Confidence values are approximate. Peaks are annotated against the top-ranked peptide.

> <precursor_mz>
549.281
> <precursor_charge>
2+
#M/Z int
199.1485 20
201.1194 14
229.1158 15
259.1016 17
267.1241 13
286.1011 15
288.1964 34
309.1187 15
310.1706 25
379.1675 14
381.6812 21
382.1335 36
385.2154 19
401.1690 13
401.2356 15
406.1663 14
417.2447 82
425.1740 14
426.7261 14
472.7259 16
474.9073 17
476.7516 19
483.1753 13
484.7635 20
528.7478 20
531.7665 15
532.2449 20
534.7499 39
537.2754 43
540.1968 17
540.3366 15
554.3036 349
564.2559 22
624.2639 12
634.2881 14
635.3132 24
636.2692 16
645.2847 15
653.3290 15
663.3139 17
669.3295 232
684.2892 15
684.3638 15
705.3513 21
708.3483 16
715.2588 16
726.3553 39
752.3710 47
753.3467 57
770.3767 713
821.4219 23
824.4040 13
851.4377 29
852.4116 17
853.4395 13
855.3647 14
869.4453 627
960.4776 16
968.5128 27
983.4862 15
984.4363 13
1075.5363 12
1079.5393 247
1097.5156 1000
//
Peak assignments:
417.24 y3
554.30 y4
669.33 y5
770.38 y6
869.45 y7
968.51 y8
484.76 y8^2
229.12 b2
537.28 y4-NH3
752.37 y6-H2O
753.35 y6-NH3
851.44 y7-H2O
852.41 y7-NH3
663.31 b6-H2O
382.13 internal DHE
Proposed peptides:
* EVVTDHELR 0.99
PTMs: none; Theoretical neutral mass: 1096.5513 Da; Matched intensity: 53%; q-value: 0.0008; Protein match: Nuclear pore membrane glycoprotein 210-like (Nup210l, Q9D2F7); Protein positions: 108-116; Precursor neutral mass: 1096.547 Da

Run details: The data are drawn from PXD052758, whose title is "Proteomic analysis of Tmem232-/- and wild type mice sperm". The sample is from Mus musculus. Sample conditions: material: sperm from caudal epididymis; time: 8 weeks old; multiplexed genotypes: Tmem232 knockout and wild type. Proteins were subjected to digestion with trypsin. These spectra were measured on timsTOF Pro. Fragment peaks have been charge-reduced to 1+ wherever their charge could be determined.